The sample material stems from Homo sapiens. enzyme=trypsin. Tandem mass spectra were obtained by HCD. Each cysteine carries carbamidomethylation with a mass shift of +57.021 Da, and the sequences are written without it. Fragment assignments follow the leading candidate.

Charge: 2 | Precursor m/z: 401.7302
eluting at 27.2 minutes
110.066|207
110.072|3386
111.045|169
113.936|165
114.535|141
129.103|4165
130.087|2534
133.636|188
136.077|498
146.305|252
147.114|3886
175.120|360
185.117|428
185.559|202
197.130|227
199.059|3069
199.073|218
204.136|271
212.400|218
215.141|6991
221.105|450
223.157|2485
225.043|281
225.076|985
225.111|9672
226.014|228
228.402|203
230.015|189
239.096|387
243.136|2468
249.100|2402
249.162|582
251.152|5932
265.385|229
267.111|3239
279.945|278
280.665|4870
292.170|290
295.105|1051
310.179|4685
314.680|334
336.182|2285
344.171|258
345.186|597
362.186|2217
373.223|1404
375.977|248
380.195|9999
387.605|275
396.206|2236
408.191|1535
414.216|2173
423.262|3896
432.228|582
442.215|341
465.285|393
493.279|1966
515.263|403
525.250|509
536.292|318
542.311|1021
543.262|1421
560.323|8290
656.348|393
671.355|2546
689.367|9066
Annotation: 147.114 [y1], 310.179 [y2], 423.262 [y3], 560.323 [y4], 280.665 [y4^2+], 689.367 [y5], 345.186 [y5^2+], 243.136 [b2], 380.195 [b3], 493.279 [b4], 656.348 [b5], 129.103 [y1-H2O], 130.087 [y1-NH3], 292.170 [y2-H2O], 542.311 [y4-H2O], 671.355 [y5-H2O], 336.182 [y5-H2O^2+], 362.186 [b3-H2O], 215.141 [a2], 465.285 [a4], 223.157 [HL-CO internal], 249.100 [EH-H2O internal], 251.152 [HL internal], 267.111 [EH internal], 414.216 [HLY internal], 543.262 [EHLY internal], 110.072 [imm. H], 136.077 [imm. Y]
Proposed peptide: IEHLYK
Est. probability: 0.98
Modified residues: none | Error: +9.2 ppm | Species: Homo sapiens | Observed mass: 801.446 Da